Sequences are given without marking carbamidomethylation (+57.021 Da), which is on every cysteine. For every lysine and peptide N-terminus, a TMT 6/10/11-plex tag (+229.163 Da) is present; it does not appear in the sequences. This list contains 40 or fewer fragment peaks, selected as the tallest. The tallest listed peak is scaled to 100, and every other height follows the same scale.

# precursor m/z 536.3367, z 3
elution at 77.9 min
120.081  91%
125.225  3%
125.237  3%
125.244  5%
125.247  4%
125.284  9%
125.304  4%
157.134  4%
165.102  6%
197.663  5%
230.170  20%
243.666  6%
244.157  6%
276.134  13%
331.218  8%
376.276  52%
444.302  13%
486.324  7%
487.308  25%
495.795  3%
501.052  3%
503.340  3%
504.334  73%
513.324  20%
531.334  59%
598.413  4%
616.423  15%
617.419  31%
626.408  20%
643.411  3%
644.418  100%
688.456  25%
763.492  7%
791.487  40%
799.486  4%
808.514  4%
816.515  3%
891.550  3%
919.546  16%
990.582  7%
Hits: {"TISLFQALQK": 0.99}
Molecular formula: C69[13C]8H129N15[15N]2O19
Explained intensity: 91%
Cleavages seen: 9 of 9
Protein match: Epiplakin (A0A8C5CCK4)
Peak assignments:
120.081  91% = Imm-F
125.225  3% = n/a
125.237  3% = n/a
125.244  5% = n/a
125.247  4% = n/a
125.284  9% = n/a
125.304  4% = n/a
157.134  4% = n/a
165.102  6% = n/a
197.663  5% = n/a
230.170  20% = cleaved tag
243.666  6% = n/a
244.157  6% = y2-NH3²⁺
276.134  13% = internal FQ
331.218  8% = b1
376.276  52% = y1
444.302  13% = b2
486.324  7% = y2-H2O
487.308  25% = y2-NH3
495.795  3% = n/a
501.052  3% = n/a
503.340  3% = a3
504.334  73% = y2
513.324  20% = b3-H2O
531.334  59% = b3
598.413  4% = n/a
616.423  15% = a4
617.419  31% = y3
626.408  20% = b4-H2O
643.411  3% = n/a
644.418  100% = b4
688.456  25% = y4
763.492  7% = a5
791.487  40% = b5
799.486  4% = y5-NH3
808.514  4% = n/a
816.515  3% = y5
891.550  3% = a6
919.546  16% = b6
990.582  7% = b7

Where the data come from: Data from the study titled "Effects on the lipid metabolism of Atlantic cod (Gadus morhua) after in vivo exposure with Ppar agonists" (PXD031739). Sample origin: Gadus morhua. Experimental condition: material: liver. Proteolysis: trypsin. Fragment spectra were generated by HCD and measured on Q Exactive.